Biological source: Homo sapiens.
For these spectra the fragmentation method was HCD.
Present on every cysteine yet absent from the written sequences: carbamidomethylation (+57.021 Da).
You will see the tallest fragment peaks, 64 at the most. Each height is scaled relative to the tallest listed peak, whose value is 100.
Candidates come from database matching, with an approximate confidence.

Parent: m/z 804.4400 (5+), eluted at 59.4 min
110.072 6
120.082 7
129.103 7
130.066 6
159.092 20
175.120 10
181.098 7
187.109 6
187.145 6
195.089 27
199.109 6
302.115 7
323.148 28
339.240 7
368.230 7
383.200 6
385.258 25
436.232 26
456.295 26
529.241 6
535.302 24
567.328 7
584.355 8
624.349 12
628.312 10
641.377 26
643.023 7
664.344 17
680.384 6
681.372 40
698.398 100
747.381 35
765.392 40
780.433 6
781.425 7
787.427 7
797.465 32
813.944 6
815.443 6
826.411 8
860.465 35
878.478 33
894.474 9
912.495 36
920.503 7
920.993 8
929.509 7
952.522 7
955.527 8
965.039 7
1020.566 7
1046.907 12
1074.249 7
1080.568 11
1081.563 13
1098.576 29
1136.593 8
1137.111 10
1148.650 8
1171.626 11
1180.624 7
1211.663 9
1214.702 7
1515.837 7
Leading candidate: [Acetyl]-HQLVETLPTVGFNVEPLKAPGHVSLTLWDVGGQAPLR, probability 0.90
Precursor error: +4.0 ppm | Backbone bonds with an ion: 10 of 36 | Organism: Homo sapiens | Observed mass: 4017.164 Da
Fragment assignments:
ion	m/z
y7	698.398
y7-NH3	681.372
y9	912.495
y8	797.465
y10	1098.576
int. GH	195.089
y4	456.295
y6	641.377
y3	385.258
imm. W	159.092
y10-H2O 13C	1081.563
y6-NH3	624.349
y10-H2O	1080.568
y1	175.120
y11	1211.663
y5	584.355
imm. F	120.082
int. PLK	339.240
int. WD	302.115
y5-NH3	567.328
int. PT-H2O	181.098
y3-NH3	368.230
imm. H	110.072
int. VS	187.109
int. PT	199.109